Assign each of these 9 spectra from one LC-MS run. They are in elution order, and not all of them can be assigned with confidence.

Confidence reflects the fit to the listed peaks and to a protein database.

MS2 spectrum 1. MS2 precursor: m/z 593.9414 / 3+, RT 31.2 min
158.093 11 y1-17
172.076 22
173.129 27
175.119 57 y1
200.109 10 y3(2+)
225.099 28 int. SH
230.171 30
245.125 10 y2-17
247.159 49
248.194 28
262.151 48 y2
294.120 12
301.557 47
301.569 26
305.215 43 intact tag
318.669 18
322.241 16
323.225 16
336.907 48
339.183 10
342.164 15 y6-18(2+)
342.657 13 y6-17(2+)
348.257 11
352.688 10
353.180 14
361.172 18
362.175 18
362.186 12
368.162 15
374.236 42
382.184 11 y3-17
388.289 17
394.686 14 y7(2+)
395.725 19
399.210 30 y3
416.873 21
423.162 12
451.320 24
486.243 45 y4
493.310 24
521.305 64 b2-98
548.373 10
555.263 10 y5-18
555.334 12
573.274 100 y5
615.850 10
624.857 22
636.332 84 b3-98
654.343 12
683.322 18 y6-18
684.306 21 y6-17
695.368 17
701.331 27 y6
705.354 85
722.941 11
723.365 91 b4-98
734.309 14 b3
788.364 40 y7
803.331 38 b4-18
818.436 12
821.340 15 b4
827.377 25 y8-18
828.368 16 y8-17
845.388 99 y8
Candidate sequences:
- (tmtpro)-S(ph)FDSLGSQSSHSR with an M+1 precursor | confident
Modifications: a TMTpro tag on the N-terminus and phosphorylation on S1

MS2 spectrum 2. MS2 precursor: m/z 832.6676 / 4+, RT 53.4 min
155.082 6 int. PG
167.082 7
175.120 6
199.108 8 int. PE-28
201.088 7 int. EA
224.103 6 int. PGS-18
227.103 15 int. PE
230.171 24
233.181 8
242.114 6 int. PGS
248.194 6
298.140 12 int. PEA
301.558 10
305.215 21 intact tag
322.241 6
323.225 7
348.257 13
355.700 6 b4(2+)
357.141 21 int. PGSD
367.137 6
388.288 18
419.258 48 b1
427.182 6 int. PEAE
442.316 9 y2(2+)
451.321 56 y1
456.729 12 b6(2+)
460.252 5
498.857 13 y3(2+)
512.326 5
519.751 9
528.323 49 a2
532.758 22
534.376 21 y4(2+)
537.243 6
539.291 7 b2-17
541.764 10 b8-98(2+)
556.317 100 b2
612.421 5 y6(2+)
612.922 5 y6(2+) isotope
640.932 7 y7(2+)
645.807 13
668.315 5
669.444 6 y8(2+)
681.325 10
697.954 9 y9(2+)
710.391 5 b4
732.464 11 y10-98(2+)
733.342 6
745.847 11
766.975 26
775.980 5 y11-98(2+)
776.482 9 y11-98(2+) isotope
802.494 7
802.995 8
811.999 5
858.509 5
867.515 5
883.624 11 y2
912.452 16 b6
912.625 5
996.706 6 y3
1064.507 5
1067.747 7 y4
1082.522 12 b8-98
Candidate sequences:
- (tmtpro)-NHPGSDTS(ph)PEAEASS(ph)GGGGVALK(tmtpro)K(tmtpro) with an M+2 precursor | leaning
- (tmtpro)-NHPGSDTS(ph)PEAEAS(ph)SGGGGVALK(tmtpro)K(tmtpro) with an M+2 precursor | doubtful
- (tmtpro)-NHPGSDT(ph)SPEAEASS(ph)GGGGVALK(tmtpro)K(tmtpro) with an M+2 precursor | doubtful
The doubt is over which residue is modified.

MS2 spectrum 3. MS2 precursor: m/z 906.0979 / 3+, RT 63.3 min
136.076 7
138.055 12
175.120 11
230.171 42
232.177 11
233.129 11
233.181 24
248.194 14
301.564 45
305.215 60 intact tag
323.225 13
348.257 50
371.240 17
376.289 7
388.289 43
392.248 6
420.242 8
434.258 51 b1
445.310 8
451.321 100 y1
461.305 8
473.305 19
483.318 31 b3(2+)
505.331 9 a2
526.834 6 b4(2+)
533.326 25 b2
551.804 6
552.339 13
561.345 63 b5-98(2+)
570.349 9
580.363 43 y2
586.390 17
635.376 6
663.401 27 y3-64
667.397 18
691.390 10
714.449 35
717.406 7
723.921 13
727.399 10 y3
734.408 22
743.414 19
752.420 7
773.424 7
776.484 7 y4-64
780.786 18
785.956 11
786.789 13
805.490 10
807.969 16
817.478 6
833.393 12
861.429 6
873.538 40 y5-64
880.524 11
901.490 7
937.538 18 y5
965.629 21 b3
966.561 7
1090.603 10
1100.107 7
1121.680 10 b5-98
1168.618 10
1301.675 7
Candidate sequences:
- (tmtpro)-EVK(tmtpro)SS(ph)PS(ph)ES(ph)PLM(ox)EK(tmtpro) | fairly confident
Modifications: a TMTpro tag on the N-terminus, a TMTpro tag on K3, phosphorylation on S5, phosphorylation on S7, phosphorylation on S9, oxidation on M12 and a TMTpro tag on K14
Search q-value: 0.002

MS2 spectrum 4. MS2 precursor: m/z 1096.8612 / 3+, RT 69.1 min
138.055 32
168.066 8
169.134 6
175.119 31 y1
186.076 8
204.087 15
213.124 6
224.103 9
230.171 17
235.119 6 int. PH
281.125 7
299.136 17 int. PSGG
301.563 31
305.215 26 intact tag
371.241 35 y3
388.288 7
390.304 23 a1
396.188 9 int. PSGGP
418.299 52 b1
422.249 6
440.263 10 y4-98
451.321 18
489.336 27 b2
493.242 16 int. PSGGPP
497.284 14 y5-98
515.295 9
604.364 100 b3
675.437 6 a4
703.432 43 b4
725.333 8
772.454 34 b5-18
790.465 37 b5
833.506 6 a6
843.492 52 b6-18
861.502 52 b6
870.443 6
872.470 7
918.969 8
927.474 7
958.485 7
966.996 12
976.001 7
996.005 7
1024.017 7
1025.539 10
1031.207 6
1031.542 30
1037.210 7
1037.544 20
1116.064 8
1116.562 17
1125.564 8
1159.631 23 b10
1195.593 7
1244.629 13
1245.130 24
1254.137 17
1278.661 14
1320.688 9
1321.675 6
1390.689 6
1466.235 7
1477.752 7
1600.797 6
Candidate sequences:
- (tmtpro)-LADVSAPSGGPPPPHS(ph)PYSGPPSRGS(ph)PVR with an M+1 precursor | doubtful
- (tmtpro)-LADVSAPS(ph)GGPPPPHSPYSGPPSRGS(ph)PVR with an M+1 precursor | doubtful
- (tmtpro)-LADVSAPSGGPPPPHSPYS(ph)GPPSRGS(ph)PVR with an M+1 precursor | doubtful
- (tmtpro)-LADVSAPSGGPPPPHSPYSGPPS(ph)RGS(ph)PVR with an M+1 precursor | doubtful
The doubt is over which residue is modified.

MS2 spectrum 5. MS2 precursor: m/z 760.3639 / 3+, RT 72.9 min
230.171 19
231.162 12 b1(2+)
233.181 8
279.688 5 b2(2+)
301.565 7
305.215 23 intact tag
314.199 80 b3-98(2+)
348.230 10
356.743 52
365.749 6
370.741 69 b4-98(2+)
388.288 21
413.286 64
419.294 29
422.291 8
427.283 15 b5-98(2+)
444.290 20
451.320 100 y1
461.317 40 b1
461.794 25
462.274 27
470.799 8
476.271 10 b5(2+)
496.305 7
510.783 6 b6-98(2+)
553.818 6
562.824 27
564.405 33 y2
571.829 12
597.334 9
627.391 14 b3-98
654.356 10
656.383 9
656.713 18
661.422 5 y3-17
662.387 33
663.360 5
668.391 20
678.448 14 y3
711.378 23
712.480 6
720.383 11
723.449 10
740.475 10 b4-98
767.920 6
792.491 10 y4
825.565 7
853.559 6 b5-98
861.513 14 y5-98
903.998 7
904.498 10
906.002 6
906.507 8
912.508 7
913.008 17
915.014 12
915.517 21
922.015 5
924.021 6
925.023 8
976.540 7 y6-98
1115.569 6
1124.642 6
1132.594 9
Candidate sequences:
- (tmtpro)-RPS(ph)LIS(ph)SDS(ph)NNLK(tmtpro) | tentative
- (tmtpro)-RPS(ph)LISS(ph)DS(ph)NNLK(tmtpro) | tentative
- (tmtpro)-RPS(ph)LIS(ph)S(ph)DSNNLK(tmtpro) | doubtful
The doubt is over which residue is modified.

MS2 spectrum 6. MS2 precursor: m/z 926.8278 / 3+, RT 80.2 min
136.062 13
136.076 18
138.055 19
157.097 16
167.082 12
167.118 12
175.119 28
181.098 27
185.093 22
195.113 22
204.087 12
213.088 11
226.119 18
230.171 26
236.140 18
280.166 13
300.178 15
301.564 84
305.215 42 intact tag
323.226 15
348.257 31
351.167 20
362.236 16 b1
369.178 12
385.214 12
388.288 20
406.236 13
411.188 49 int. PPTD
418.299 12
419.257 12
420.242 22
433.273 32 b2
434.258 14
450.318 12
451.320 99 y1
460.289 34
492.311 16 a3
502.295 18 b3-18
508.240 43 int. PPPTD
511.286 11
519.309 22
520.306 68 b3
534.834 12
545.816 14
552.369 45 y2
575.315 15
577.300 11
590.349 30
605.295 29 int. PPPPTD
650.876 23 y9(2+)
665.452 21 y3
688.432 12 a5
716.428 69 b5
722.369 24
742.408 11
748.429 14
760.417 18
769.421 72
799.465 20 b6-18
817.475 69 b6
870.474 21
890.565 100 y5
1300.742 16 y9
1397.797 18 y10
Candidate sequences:
- (tmtpro)-GASPVTPSTT(ph)PPPPTDPQLTK(tmtpro) with an M+1 precursor | tentative
- (tmtpro)-GASPVTPS(ph)TTPPPPTDPQLTK(tmtpro) with an M+1 precursor | doubtful
- (tmtpro)-GASPVTPST(ph)TPPPPTDPQLTK(tmtpro) with an M+1 precursor | doubtful
The doubt is over which residue is modified.

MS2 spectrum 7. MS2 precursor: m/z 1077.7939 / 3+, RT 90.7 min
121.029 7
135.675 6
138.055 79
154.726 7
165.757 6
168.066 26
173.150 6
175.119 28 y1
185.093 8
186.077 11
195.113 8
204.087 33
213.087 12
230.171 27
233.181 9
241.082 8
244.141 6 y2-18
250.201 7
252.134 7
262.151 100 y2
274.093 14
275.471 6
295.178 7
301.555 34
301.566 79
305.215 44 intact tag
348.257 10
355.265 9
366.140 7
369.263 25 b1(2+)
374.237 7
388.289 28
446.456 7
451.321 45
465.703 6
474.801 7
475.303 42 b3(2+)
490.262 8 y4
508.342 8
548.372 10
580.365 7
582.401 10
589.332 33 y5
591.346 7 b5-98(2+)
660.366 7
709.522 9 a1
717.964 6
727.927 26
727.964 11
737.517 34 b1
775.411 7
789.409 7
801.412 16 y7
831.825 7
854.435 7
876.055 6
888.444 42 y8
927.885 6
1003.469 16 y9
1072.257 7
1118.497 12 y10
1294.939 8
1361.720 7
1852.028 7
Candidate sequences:
- (tmtpro)-K(tmtpro)PDYS(ph)S(ph)S(ph)EEELDDSPDVLDSR | leaning
- (tmtpro)-K(tmtpro)PDY(ph)SS(ph)S(ph)EEELDDSPDVLDSR | doubtful
- (tmtpro)-K(tmtpro)PDY(ph)S(ph)SS(ph)EEELDDSPDVLDSR | doubtful
- (tmtpro)-K(tmtpro)PDY(ph)S(ph)S(ph)SEEELDDSPDVLDSR | doubtful
The doubt is over which residue is modified.

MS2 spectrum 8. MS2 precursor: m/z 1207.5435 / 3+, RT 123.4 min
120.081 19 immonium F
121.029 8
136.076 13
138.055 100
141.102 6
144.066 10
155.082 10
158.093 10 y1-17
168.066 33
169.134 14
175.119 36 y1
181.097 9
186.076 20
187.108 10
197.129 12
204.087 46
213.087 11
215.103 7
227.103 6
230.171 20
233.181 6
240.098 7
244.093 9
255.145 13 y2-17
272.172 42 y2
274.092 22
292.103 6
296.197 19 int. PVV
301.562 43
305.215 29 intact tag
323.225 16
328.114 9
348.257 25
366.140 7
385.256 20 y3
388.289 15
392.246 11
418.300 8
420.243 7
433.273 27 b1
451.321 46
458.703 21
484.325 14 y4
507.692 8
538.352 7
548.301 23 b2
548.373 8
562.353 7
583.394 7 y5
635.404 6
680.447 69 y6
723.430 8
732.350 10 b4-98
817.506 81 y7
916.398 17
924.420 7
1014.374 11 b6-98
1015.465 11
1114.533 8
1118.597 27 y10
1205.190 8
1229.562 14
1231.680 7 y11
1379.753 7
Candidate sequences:
- (tmtpro)-QDS(ph)DS(ph)DVVDVEDTEQDFIGEDHPVVIPR with an M+1 precursor | fairly confident
Modifications: a TMTpro tag on the N-terminus, phosphorylation on S3 and phosphorylation on S5
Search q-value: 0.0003

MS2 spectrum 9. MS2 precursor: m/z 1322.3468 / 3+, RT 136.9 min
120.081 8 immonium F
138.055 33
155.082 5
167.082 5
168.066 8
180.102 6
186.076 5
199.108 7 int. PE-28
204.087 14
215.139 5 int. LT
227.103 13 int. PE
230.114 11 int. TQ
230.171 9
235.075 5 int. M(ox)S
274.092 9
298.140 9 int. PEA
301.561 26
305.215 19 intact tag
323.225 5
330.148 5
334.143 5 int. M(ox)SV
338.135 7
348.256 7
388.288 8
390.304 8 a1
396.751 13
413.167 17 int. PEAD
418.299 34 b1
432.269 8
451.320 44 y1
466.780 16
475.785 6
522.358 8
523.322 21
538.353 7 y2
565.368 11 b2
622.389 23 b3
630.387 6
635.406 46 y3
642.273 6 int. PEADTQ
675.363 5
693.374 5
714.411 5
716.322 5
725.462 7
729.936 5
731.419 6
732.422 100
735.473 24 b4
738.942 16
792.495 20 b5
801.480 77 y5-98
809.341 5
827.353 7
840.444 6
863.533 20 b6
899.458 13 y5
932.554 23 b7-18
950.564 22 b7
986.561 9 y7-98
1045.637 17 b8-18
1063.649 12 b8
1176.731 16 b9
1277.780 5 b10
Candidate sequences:
- (tmtpro)-LFGLGASLLTQASTLM(ox)SVQPEADTQGQPS(ph)PSK(tmtpro) with an M+1 precursor | leaning
- (tmtpro)-LFGLGASLLTQASTLM(ox)SVQ(deam)PEADTQGQPS(ph)PSK(tmtpro) | doubtful
- (tmtpro)-LFGLGASLLTQASTLM(ox)SVQPEADTQ(deam)GQPS(ph)PSK(tmtpro) | doubtful
The extra dalton could be deamidation or an isotope peak.

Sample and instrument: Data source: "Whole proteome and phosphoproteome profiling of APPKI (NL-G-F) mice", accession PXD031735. The sample comes from Mus musculus. The sample: material: brain. The peptides result from digestion with trypsin. Fragmentation: HCD; instrument: Q Exactive HF.